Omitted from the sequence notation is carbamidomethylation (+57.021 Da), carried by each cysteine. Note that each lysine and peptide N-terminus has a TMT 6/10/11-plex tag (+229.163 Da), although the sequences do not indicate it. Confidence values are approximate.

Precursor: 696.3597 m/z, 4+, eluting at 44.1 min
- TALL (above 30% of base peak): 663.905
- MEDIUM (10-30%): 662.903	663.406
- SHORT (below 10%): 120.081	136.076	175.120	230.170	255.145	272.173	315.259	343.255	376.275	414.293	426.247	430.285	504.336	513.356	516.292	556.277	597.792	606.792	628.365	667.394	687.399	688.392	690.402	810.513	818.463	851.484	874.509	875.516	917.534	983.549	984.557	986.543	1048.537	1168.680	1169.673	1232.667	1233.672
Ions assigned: 376.275 y1 +K | 504.336 y2 +Q | 667.394 y3 +Y | 851.484 y5 +PS | 426.247 y5++ | 556.277 b8++ | 606.792 b9++ +T | 597.792 b9-H2O++ | 120.081 imm(F) | 136.076 imm(Y) | 230.170 tag ion
Suggested sequence: NHFPGEAETLYNSLEPSYQK (90%)
PTMs: only the fixed ones
Calculated monoisotopic mass: 2781.4016 Da
Mass error: +2.9 ppm
Bond coverage: 6 of 19
Protein match: CLIP-associating protein 2 (Clasp2, Q99JD4)
Protein positions: 289-308
Neutral mass: 2781.410 Da
Order taken from the database: N1-E8, L10-E15, P16-S17

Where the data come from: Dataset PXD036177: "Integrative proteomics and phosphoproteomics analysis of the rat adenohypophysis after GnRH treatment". Sample origin: Rattus norvegicus. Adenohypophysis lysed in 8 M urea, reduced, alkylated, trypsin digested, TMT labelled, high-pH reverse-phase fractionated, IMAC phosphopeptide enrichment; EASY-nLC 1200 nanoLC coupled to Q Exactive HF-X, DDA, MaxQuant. Digestion: trypsin. Ion dissociation was performed by HCD.